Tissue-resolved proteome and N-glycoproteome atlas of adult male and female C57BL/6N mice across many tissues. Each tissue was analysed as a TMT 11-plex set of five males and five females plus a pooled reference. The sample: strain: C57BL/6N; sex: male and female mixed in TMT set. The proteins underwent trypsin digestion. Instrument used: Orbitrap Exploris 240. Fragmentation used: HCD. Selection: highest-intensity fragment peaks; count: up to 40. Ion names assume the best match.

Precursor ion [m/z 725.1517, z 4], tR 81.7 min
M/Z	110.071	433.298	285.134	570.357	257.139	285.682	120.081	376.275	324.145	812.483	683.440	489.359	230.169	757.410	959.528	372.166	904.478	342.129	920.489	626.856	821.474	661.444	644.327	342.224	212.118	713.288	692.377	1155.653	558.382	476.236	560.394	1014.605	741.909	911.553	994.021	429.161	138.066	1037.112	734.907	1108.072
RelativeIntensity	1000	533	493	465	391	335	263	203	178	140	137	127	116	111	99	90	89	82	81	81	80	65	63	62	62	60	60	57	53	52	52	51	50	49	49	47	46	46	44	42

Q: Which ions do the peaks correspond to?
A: 110.071 is Imm-H, 120.081 is Imm-F, 230.169 is whole tag, 257.139 is a_2, 285.134 is b_2, 285.682 is y_3²⁺, 342.129 is internal-PED, 342.224 is y_4²⁺, 372.166 is b_3, 376.275 is y_1, 429.161 is internal-SPED, 433.298 is y_2, 558.382 is internal-TVK(+229.16), 570.357 is y_3, 683.440 is y_4, 692.377 is b_10²⁺, 713.288 is b_6, 741.909 is b_11²⁺, 812.483 is y_5, 911.553 is y_6, 920.489 is b_14²⁺, 994.021 is b_15²⁺, 1108.072 is b_17²⁺

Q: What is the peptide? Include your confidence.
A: HFSPEDLTVK(+229.16)VLEDFVEIHGK(+229.16)
ID confidence: almost certain, 99%

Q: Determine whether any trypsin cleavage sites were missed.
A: 1 missed, following K10.

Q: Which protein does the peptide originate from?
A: Alpha-crystallin A chain (Cryaa, P24622), residues 102 to 122.

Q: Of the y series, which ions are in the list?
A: y1, y2, y3, y4, y5 and y6.

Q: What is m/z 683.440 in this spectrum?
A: m/z 683.440 represents y_4, namely the last 4 residues (IHGK), charge 1+.